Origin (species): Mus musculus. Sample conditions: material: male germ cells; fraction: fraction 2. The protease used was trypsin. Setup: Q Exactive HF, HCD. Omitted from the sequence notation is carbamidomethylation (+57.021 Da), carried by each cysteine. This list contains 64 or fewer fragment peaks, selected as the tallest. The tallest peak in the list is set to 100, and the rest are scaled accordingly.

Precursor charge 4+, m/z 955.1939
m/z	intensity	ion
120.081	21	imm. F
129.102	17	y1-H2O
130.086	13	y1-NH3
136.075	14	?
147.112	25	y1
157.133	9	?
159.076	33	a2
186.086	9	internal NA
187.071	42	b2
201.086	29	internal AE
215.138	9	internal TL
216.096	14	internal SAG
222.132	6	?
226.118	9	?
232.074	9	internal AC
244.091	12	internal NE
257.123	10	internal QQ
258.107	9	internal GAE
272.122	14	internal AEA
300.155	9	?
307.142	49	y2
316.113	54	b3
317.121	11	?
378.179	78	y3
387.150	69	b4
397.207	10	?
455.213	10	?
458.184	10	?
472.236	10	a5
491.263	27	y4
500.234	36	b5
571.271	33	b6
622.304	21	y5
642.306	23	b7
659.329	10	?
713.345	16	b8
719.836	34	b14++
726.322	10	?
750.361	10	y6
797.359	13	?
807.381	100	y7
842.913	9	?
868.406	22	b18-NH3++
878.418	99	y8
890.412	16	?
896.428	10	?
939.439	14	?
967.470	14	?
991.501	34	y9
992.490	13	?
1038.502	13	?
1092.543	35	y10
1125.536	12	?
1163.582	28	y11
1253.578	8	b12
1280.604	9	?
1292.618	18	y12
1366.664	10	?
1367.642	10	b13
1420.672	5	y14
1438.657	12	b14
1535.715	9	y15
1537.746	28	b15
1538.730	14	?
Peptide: DAEALAAAQQHFNAVSAGLSSNEDGAEATLAGQMIACK
Certainty: 99%
Close rivals: none found
Modifications: only the fixed ones | Elemental formula: C158H253N47O59S2 | Calculated monoisotopic mass: 3816.7683 Da | Error: -5.7 ppm | Share of listed intensity explained: 82% | Bond coverage: 25 of 37 | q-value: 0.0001 | Taxon: Mus musculus | Order not fixed by the main ion series: D1-A2, Q9-F12, S16-E23, G25-A26